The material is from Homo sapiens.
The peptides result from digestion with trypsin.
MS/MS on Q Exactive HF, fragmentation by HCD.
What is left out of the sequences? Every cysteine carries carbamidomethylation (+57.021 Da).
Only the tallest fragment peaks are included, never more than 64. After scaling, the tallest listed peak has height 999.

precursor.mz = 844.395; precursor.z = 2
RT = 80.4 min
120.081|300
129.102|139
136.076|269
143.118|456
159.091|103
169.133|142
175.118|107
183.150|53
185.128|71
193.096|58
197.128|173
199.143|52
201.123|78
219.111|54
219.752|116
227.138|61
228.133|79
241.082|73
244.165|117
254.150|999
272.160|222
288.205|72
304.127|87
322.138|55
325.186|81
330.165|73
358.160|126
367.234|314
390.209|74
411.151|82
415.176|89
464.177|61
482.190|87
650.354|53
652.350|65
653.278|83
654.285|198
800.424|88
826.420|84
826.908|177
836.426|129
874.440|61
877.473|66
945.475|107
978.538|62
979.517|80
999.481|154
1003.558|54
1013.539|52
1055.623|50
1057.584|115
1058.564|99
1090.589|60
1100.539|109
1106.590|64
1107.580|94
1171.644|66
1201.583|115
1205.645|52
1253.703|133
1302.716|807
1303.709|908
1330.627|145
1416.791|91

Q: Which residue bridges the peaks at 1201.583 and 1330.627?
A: gap=129.044; residue=glutamate (E); residue mass=129.043

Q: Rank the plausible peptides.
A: (+42.01)-TDVETTYADFIASGR - confident, 99%

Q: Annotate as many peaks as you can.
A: 175.118 y1, 390.209 y4, 650.354 y6, 836.426 y8, 999.481 y9, 1100.539 y10, 1201.583 y11, 1330.627 y12, 358.160 b3, 241.082 b2-H2O, 330.165 a3, 120.081 imm(F), 136.076 imm(Y)

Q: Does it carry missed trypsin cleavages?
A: It has none.

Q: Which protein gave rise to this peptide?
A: cAMP-dependent protein kinase inhibitor alpha (PKIA, P61925), residues 2 to 16.